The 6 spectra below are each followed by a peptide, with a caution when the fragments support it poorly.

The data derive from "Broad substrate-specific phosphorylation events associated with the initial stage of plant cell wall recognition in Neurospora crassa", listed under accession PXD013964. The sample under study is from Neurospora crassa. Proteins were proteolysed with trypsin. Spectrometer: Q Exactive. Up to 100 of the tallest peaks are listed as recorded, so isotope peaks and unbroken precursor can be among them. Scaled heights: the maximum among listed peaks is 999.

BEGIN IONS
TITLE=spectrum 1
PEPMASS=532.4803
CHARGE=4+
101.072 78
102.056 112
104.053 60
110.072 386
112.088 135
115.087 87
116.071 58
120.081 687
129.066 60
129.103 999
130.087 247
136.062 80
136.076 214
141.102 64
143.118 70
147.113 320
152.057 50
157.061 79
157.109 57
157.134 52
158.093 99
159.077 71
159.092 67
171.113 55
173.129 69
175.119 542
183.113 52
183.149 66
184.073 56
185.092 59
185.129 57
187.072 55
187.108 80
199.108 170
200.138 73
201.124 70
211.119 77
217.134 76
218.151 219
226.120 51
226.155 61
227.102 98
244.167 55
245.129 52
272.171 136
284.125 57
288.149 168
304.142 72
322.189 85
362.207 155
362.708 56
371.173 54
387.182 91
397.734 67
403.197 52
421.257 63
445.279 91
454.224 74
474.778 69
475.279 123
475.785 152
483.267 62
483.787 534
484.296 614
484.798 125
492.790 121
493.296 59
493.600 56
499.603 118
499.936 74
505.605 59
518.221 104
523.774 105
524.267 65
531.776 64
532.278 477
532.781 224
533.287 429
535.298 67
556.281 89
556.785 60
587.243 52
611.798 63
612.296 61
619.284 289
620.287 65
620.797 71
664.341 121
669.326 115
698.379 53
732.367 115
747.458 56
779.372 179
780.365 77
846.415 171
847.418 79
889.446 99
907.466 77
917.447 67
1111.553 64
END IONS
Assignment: RM[+15.9949]TMSS[+79.9663]PEGFKDENVFR (confidence 50%) / RM[+15.9949]T[+79.9663]MSSPEGFKDENVFR (confidence 20%) / RMTM[+15.9949]S[+79.9663]SPEGFKDENVFR (confidence 15%) / RM[+15.9949]TMS[+79.9663]SPEGFKDENVFR (confidence 15%)
Protein's organism: Neurospora crassa
Explained peaks (best match): 120.081 immonium F | 175.119 y1 | 779.372 y6 | 112.088 immonium R-NH3 | 664.341 y5 | 669.326 y11++ | 102.056 immonium E | 518.221 b4-H2O | 889.446 y7-H2O | 158.093 y1-NH3 | 387.182 b3-H2O | 556.281 y9++ | 322.189 y2 | 907.466 y7 | 304.142 b2 | 620.797 y10++ | 535.298 y4 | 1111.553 y9 | 421.257 y3 | 611.798 y10-H2O++ | 612.296 y10-H2O++ isotope | 556.785 y9++ isotope | 104.053 immonium M | 157.109 y1-H2O | 284.125 int(PEG)

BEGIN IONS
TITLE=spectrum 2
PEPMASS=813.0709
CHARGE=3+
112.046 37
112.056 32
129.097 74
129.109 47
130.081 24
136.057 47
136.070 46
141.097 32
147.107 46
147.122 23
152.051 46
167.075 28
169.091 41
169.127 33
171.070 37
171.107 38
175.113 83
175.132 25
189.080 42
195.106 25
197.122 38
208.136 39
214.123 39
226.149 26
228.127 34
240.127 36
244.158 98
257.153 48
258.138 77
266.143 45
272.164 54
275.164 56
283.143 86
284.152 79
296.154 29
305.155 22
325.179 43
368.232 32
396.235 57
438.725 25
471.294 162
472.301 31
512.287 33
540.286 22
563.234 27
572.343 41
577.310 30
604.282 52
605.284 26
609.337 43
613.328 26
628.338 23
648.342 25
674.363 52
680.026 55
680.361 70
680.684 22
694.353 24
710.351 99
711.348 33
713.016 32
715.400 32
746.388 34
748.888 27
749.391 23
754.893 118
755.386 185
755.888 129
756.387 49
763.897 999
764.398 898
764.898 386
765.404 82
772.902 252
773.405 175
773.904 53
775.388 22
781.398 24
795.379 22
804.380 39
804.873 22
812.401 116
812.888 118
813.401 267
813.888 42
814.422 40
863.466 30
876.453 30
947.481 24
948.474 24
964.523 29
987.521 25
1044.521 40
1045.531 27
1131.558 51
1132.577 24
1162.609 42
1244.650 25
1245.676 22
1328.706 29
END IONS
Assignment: TSLPPASAGKTPS[+79.9663]PTTYQTPVQK (confidence 45%) / TSLPPASAGKT[+79.9663]PSPTTYQTPVQK (confidence 40%) / something unlisted (confidence 15%)
Protein's organism: Neurospora crassa
Explained peaks (best match): 471.294 y4 | 1162.609 y10 | 572.343 y5 | 472.301 y4 isotope | 863.466 y7 | 1328.706 y12-H3PO4 | 964.523 y8 | 947.481 y8-NH3

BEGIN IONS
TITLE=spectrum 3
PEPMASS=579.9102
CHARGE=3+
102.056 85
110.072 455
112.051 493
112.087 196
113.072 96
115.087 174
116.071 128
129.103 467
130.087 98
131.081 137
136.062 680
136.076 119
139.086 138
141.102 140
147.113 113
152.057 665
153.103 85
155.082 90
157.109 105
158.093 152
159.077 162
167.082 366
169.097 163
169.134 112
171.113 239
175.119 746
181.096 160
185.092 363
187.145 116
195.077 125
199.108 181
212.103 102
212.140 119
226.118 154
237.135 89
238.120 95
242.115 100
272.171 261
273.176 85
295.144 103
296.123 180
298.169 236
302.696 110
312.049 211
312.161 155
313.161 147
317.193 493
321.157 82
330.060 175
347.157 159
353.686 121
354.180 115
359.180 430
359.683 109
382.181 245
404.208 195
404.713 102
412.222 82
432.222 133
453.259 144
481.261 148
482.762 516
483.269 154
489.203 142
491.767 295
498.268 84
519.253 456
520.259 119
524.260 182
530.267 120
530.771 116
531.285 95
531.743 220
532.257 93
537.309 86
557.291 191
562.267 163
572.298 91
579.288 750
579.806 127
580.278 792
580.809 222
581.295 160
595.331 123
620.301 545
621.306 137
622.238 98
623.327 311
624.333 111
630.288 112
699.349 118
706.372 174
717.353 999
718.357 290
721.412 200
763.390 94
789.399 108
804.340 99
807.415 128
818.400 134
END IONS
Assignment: SAS[+79.9663]RAS[+79.9663]VTTPTSDAAR (confidence 60%) / S[+79.9663]ASRAS[+79.9663]VTTPTSDAAR (confidence 10%) / SAS[+79.9663]RASVT[+79.9663]TPTSDAAR (confidence 10%) / SASRAS[+79.9663]VT[+79.9663]TPTSDAAR (confidence 5%)
Protein's organism: Neurospora crassa
Explained peaks (best match): 717.353 y7 | 175.119 y1 | 620.301 y6 | 317.193 y3 | 519.253 y5 | 359.180 y7++ | 718.357 y7 isotope | 112.087 immonium R-NH3 | 159.077 b2 | 158.093 y1-NH3 | 131.081 a2 | 621.306 y6 isotope | 818.400 y8 | 432.222 y4 | 520.259 y5 isotope | 699.349 y7-H2O | 359.683 y7++ isotope | 157.109 y1-H2O | 622.238 b6-H3PO4

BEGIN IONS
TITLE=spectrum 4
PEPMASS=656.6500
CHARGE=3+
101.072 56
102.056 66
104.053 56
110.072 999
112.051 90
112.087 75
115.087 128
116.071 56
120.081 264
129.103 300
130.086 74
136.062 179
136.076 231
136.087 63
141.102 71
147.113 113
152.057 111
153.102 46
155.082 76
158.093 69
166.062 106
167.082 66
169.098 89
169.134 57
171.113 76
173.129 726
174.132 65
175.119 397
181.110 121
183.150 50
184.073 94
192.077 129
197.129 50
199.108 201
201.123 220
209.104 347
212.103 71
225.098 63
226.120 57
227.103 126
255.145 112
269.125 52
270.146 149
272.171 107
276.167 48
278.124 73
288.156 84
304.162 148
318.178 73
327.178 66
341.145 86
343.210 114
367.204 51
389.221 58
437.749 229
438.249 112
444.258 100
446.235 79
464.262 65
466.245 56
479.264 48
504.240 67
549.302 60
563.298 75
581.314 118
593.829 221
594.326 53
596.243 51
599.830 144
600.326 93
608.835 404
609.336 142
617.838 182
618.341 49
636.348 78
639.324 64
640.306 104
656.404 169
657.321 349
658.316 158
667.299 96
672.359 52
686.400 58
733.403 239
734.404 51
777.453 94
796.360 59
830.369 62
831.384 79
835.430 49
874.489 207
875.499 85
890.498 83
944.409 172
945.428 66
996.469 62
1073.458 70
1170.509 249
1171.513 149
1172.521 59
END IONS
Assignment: SISLSSHSNT[+79.9663]PPVHTPAR (confidence 55%) / SISLS[+79.9663]SHSNTPPVHTPAR (confidence 20%) / SISLSS[+79.9663]HSNTPPVHTPAR (confidence 15%) / SISLSSHS[+79.9663]NTPPVHTPAR (confidence 5%)
Protein's organism: Neurospora crassa
Explained peaks (best match): 110.072 immonium H | 173.129 a2 | 175.119 y1 | 437.749 y8++ | 201.123 b2 | 874.489 y8 | 270.146 b3-H2O | 581.314 y5 | 343.210 y3 | 438.249 y8++ isotope | 444.258 y4 | 875.499 y8 isotope | 288.156 b3 | 112.087 immonium R-NH3 | 563.298 y5-H2O | 158.093 y1-NH3 | 174.132 a2 isotope | 996.469 b10-H3PO4 | 389.221 y7++ | 835.430 y16-H3PO4++ | 479.264 y9-H3PO4++

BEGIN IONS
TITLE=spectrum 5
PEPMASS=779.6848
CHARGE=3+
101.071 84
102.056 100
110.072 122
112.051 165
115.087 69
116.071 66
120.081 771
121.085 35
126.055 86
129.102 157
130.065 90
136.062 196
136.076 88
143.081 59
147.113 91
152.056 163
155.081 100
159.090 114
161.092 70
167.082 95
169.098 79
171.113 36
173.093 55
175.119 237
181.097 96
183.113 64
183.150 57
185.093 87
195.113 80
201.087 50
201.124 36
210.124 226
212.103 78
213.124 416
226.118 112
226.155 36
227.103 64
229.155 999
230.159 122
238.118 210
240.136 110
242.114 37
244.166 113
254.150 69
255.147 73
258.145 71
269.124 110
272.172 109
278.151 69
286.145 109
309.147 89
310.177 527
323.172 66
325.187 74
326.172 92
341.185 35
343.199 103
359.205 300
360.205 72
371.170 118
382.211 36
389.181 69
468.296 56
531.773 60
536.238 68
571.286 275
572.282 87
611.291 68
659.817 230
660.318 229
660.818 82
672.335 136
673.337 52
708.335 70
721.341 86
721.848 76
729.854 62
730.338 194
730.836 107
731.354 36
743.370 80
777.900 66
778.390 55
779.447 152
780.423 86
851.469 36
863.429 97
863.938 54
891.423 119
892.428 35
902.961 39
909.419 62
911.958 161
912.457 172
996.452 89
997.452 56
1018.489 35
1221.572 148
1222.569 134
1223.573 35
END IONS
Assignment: [-17.0265]-QGTFPGNLSRT[+79.9663]PSSTATPDSPR (confidence 55%) / [-17.0265]-QGTFPGNLSRTPSST[+79.9663]ATPDSPR (confidence 15%) / [-17.0265]-QGTFPGNLSRTPSS[+79.9663]TATPDSPR (confidence 10%) / [-17.0265]-QGTFPGNLS[+79.9663]RTPSSTATPDSPR (confidence 10%)
Protein's organism: Neurospora crassa
Explained peaks (best match): 120.081 immonium F | 359.205 y3 | 571.286 y5 | 175.119 y1 | 912.457 y18-H3PO4++ isotope | 911.958 y18-H3PO4++ | 672.335 y6 | 269.124 int(PGN) | 286.145 y5++ | 272.172 y2 | 863.429 y17-H3PO4++ | 101.071 immonium Q | 743.370 y7 | 255.147 y2-NH3 | 360.205 y3 isotope | 777.900 y15-H3PO4++ | 863.938 y17-H3PO4++ isotope | 673.337 y6 isotope | 242.114 a3 | 382.211 int(PGNL) | 121.085 immonium F isotope | 1018.489 y10

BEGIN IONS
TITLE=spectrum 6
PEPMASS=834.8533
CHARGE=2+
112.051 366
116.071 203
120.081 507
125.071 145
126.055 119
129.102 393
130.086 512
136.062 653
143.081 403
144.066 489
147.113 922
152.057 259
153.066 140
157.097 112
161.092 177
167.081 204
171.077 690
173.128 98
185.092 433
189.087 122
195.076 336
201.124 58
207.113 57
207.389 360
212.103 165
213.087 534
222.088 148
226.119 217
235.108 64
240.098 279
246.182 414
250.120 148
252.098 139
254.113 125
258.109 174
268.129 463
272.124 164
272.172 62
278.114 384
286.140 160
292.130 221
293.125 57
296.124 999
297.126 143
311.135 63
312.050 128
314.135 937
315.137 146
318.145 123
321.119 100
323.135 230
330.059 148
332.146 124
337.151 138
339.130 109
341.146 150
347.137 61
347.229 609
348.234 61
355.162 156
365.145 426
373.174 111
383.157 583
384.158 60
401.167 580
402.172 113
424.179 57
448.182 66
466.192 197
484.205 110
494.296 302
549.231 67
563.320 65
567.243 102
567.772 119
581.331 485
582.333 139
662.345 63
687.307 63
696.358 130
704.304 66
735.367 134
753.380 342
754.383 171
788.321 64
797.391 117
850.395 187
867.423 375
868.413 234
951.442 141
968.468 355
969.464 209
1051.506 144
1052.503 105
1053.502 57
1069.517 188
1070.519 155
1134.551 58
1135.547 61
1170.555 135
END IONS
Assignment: [+42.0106]-TSTS[+79.9663]TTTNGDSFTVK (confidence 70%) / [+42.0106]-TS[+79.9663]TSTTTNGDSFTVK (confidence 15%) / [+42.0106]-TST[+79.9663]STTTNGDSFTVK (confidence 10%)
Protein's organism: Neurospora crassa
Explained peaks (best match): 314.135 b3-H2O | 147.113 y1 | 347.229 y3 | 401.167 b4-H3PO4 | 213.087 b2-H2O | 130.086 y1-NH3 | 120.081 immonium F | 144.066 b1 | 581.331 y5 | 246.182 y2 | 129.102 y1-H2O | 867.423 y8 | 968.468 y9 | 753.380 y7 | 494.296 y4 | 969.464 y9 isotope | 116.071 a1 | 1069.517 y10 | 850.395 y8-NH3 | 754.383 y7 isotope | 1070.519 y10 isotope | 315.137 b3-H2O isotope | 1051.506 y10-H2O | 951.442 y9-NH3 | 582.333 y5 isotope | 735.367 y7-H2O | 696.358 y6 | 332.146 b3 | 402.172 b4-H3PO4 isotope | 1052.503 y10-H2O isotope | 563.320 y5-H2O | 348.234 y3 isotope | 1053.502 y10-H2O 2nd isotope